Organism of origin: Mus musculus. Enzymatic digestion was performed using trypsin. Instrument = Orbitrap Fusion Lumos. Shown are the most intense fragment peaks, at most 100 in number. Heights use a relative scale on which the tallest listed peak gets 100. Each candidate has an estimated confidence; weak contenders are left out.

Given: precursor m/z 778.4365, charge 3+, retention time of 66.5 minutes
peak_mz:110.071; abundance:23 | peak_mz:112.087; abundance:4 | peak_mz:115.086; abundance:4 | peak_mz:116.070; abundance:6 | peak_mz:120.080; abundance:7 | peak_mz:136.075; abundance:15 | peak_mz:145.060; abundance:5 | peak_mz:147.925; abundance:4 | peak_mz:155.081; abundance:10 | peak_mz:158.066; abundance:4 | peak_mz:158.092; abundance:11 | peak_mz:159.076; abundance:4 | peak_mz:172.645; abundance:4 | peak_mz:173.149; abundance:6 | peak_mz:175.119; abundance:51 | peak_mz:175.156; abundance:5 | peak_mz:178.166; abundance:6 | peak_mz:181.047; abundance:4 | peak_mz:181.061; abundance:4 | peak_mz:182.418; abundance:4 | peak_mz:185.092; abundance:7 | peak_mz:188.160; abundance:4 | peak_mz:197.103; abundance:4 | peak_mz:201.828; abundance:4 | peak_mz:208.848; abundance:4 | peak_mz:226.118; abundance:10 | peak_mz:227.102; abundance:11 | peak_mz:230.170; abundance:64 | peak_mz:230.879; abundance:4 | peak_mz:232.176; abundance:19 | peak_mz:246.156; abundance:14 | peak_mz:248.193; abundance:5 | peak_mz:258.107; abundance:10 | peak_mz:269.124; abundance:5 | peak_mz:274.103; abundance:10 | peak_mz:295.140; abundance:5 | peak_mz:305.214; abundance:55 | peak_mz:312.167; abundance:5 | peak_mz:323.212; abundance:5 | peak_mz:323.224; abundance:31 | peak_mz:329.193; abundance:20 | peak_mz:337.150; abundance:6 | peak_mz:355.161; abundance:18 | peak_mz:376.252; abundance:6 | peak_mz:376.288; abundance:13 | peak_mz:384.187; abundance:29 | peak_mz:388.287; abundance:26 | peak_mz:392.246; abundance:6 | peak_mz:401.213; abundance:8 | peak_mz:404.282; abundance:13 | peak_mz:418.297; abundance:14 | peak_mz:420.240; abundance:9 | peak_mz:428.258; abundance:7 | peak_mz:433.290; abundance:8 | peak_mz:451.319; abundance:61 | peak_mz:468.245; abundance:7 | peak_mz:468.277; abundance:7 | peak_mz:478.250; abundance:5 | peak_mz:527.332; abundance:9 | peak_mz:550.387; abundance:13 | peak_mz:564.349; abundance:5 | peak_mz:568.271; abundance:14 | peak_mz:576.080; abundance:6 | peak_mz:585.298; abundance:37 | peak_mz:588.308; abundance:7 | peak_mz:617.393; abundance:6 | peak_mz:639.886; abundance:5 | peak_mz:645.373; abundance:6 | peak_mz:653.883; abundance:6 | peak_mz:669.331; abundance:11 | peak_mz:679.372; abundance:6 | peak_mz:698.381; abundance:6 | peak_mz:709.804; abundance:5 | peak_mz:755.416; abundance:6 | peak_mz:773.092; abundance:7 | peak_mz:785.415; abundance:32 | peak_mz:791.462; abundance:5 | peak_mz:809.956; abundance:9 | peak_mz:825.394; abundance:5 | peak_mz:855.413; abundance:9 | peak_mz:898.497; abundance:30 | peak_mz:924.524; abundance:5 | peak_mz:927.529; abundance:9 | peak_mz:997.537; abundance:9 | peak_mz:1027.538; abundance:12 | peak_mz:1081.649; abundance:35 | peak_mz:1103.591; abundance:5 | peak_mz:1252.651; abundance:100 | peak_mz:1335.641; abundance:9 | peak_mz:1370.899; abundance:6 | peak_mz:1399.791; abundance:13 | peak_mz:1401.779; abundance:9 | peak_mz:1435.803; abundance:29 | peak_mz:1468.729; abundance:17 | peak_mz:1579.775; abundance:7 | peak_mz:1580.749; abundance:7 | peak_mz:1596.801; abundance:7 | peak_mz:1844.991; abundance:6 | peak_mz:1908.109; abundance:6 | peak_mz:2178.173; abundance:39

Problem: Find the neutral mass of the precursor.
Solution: In daltons, 2332.288, from (m/z − 1.00728) × 3.

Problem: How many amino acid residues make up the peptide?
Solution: Its length is 15 residues.

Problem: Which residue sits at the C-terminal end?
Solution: Arginine, symbol R.

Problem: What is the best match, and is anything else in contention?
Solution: [+304.2071]-K[+304.2071]QSEPQEISLPSPER (almost certain)

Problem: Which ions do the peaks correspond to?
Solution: {"imm. R-NH3": 112.087, "y1-NH3": 158.092, "y1": 175.119, "cleaved tag": 305.214, "EPQ-H2O internal": 337.150, "EPQ internal": 355.161, "y3-NH3": 384.187, "y3": 401.213, "b2^2": 433.290, "PQEI internal": 468.245, "y5-NH3": 568.271, "y5": 585.298, "b6-NH3^2": 645.373, "b6^2": 653.883, "y6": 698.381, "y7": 785.415, "b9-NH3^2": 809.956, "y8": 898.497, "y9": 1027.538, "b4": 1081.649, "y11": 1252.651, "b7": 1435.803, "y13": 1468.729}